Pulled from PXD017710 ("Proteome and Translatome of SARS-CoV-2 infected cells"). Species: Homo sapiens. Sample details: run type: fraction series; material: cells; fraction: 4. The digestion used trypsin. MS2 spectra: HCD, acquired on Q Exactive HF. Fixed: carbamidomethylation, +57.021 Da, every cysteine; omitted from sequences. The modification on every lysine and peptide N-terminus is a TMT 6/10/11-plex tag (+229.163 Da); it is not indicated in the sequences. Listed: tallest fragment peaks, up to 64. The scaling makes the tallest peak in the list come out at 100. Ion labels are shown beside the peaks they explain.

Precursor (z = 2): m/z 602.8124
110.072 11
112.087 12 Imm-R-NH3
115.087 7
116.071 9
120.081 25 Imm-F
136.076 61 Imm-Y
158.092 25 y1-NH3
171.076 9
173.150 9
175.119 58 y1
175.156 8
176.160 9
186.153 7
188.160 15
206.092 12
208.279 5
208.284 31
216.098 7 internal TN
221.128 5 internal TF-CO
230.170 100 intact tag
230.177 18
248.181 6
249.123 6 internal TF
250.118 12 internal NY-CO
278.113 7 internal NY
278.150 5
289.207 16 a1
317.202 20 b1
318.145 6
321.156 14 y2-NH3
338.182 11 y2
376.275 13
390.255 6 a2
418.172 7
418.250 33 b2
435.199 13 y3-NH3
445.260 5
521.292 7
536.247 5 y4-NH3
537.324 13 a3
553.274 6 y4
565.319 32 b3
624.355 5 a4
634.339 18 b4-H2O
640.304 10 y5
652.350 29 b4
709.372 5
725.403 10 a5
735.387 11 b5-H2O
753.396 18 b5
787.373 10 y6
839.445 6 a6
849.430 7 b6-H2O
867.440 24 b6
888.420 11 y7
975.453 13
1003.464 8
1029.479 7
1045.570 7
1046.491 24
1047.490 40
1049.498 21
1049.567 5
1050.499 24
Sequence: STFSTNYR
How sure: high, 99%
PTMs: only the fixed ones
Formula: C50[13C]4H82N13[15N]O17
Calculated monoisotopic mass: 1203.6087 Da
Error: +1.3 ppm
Share of listed intensity explained: 65%
Bonds covered: 7 of 7
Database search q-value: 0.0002
Protein: Keratin, type I cytoskeletal 18 (KRT18, P05783)
Taxon: Homo sapiens
Observed mass: 1203.610 Da